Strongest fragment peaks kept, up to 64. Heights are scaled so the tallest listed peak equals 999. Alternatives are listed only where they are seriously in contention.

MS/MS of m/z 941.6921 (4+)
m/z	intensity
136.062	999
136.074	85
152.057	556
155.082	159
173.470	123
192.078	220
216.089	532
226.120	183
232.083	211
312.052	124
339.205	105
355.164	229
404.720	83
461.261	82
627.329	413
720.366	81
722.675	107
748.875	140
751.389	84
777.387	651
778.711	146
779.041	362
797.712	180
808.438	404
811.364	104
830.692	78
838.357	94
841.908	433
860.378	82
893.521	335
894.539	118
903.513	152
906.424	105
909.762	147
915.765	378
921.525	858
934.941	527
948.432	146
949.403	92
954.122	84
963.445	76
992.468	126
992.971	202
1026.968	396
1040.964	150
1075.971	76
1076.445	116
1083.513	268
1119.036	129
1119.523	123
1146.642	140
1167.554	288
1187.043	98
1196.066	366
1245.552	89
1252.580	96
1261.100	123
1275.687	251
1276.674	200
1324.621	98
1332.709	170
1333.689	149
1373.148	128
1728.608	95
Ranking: unidentified

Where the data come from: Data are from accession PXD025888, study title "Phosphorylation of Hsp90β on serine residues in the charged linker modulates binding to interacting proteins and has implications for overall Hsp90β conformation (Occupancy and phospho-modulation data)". The sample derives from Homo sapiens. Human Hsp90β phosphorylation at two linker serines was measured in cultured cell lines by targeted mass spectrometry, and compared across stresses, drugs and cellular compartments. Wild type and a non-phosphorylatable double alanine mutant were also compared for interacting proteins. Acquired on Orbitrap Fusion.